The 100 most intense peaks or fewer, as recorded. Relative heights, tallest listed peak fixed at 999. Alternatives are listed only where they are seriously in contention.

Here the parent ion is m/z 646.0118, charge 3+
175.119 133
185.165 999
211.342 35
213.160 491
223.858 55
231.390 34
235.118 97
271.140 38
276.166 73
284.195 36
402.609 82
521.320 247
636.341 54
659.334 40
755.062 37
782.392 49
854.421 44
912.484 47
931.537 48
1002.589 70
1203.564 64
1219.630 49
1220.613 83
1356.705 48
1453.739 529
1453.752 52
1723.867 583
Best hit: IVAAQPHGC[+57.0215]APVVDAFKR - 99%
Chemical formula: C86H138N26O23S; Calculated mass: 1935.0149 Da; Error: -0.7 ppm; Explained intensity: 84%; Bonds covered: 10 of 17; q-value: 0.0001; Source protein: Threonine synthase (thrC2, A0A060HT42); Location: 262-279; Observed mass: 1935.014 Da
Fragment ions: y1 at 175.12, y4 at 521.32, y5 at 636.34, y8 at 931.54, y9 at 1002.59, y11 at 1219.63, y12 at 1356.71, y13 at 1453.74, y16 at 1723.87, b2 at 213.16, b3 at 284.20, y14-H2O^2 at 782.39, a2 at 185.17, internal-PH at 235.12, internal-AAQ at 271.14

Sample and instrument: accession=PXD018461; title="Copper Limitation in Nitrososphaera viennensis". Organism: Nitrososphaera viennensis EN76. The enzyme used for digestion was trypsin. Spectra were acquired on Q Exactive Plus. Note that fragments of known charge are reported as if singly charged.